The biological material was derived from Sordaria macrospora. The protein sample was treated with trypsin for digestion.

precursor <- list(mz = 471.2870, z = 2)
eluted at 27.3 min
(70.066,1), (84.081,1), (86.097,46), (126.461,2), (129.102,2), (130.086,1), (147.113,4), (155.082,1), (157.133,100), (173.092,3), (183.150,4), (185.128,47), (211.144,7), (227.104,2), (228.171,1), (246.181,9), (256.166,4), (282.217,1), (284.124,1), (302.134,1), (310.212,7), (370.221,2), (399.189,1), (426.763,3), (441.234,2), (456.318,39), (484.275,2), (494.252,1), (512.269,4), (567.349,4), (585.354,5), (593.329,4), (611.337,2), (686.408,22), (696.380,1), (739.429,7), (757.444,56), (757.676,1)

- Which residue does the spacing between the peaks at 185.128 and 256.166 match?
  Between the peaks lies a gap of 71.038, matching alanine (A), for which the residue mass is 71.037.

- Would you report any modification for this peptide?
  No modifications to list.

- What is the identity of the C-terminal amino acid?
  Residue: lysine (K).

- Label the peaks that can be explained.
  70.066: immonium P
84.081: immonium K-NH3
86.097: immonium L/I
129.102: y(1)-H2O
130.086: y(1)-NH3
147.113: y(1)
155.082: AT-H2O internal
157.133: a(2)
173.092: AT internal
183.150: PI-CO internal
185.128: b(2)
211.144: PI internal
227.104: EP internal
228.171: a(3)
246.181: y(2)
256.166: b(3)
284.124: ATE-H2O internal
302.134: ATE internal
310.212: PIV internal
370.221: y(7)-H2O²⁺
399.189: ATEP internal
426.763: y(8)-H2O²⁺
441.234: TEPI internal
456.318: y(4)
567.349: y(5)-H2O
686.408: y(6)
739.429: y(7)-H2O
757.444: y(7)

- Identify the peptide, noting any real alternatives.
  ALATEPIVK
Confidence: secure

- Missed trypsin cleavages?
  The peptide contains none.